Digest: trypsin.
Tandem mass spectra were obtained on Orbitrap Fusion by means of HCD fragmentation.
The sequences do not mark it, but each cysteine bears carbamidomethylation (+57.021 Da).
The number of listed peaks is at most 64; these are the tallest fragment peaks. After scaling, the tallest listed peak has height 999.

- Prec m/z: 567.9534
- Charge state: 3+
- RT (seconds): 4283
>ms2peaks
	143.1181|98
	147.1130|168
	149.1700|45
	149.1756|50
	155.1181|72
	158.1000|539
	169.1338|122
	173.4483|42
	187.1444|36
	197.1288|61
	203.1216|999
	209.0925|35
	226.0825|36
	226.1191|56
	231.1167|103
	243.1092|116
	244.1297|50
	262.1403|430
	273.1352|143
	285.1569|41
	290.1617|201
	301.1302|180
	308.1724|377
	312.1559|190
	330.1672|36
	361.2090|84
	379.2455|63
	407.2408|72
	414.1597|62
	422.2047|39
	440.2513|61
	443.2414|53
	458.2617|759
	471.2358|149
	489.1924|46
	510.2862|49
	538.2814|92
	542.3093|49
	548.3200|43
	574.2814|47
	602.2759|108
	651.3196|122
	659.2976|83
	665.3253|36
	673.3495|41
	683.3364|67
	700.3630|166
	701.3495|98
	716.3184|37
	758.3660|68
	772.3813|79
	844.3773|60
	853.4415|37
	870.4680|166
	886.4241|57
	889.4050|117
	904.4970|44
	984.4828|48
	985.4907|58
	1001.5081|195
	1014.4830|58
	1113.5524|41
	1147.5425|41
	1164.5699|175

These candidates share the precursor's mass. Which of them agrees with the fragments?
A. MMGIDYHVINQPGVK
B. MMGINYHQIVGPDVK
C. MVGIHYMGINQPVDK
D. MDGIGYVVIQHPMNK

C
Looking at matched b and y ions, we get 1 for A, 3 for B, 13 for C and 1 for D.

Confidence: confident, 99%
Fragment annotation:
mz,ion
147.1130,y1
169.1338,int PV-CO
197.1288,int PV
203.1216,a2
226.1191,int QP
231.1167,b2
243.1092,int NQ
244.1297,y2-H2O
262.1403,y2
273.1352,int HY-CO
285.1569,int GIN
301.1302,int HY
308.1724,int GIH
312.1559,int PVD
361.2090,y3
407.2408,int VGIH
440.2513,y4-H2O
458.2617,y4
471.2358,int GIHY
489.1924,int HYMG
510.2862,a5
538.2814,b5
574.2814,y10-NH3++
651.3196,y11++
673.3495,a6
683.3364,b6-H2O
700.3630,y6
701.3495,b6
853.4415,y8-NH3
870.4680,y8
889.4050,b8
984.4828,b9-H2O
985.4907,b9-H2O 13C
1001.5081,y9
1147.5425,y10-NH3
1164.5699,y10